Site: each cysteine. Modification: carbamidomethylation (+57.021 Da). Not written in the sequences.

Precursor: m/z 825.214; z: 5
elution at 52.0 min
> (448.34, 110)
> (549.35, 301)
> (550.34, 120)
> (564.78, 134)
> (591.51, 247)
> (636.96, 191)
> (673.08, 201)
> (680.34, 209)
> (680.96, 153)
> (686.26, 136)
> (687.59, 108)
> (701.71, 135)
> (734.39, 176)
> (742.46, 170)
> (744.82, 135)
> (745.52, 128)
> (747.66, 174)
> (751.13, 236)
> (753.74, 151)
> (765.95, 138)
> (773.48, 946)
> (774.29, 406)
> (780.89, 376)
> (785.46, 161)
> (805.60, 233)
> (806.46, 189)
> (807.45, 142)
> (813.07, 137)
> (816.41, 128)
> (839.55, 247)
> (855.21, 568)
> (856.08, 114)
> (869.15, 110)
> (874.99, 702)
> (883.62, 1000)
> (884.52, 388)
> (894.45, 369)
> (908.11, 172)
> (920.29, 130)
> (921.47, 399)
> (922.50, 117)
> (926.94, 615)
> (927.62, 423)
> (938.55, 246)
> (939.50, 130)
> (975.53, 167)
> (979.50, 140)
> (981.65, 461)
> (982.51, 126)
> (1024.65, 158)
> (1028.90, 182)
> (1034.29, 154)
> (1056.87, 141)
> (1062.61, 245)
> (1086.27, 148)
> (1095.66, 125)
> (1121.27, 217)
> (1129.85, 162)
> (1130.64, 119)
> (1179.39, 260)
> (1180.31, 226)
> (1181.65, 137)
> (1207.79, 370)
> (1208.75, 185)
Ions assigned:
* 883.62 = y17(2+)
* 773.48 = y15(2+)
* 874.99 = y25(3+)
* 926.94 = y27(3+)
* 855.21 = y16(2+)
* 1207.79 = b23(2+)
* 549.35 = y5
* 1179.39 = b22(2+)
* 839.55 = b8
* 591.51 = b11(2+)
* 938.55 = b9
* 751.13 = b14(2+)
* 673.08 = b12(2+)
* 1028.90 = b19(2+)
* 734.39 = y7
* 1129.85 = b21(2+)
* 1034.29 = y20(2+)
* 1086.27 = b20(2+)
* 1181.65 = b11
* 701.71 = b13(2+)
* 939.50 = b9 M+1
* 920.29 = y9
* 550.34 = y5 M+1
* 448.34 = y4
Putative peptide: ANAVRDVLVNEYGVEGNRVDSVGYGESRPVADNATESGR, probability 99%
Calculated mass: 4120.9798 Da
Explained intensity: 48%
Backbone bonds with an ion: 16 of 38
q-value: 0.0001
Precursor neutral mass: 4121.034 Da
Order not fixed by the main ion series: A1-L8, N10-E11, E15-V19, G25-V30, A31-D32, N33-A34, E36-R39

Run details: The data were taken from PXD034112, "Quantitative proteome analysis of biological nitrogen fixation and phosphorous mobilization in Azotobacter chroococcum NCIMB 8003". Conditions of this sample: organism: Azotobacter chroococcum; strain: NCIMB 8003; material: cells. Proteins were proteolysed with trypsin. Fragmentation was carried out by CID, with Orbitrap Fusion as the instrument. Expect fragment mass errors of up to 0.5 m/z.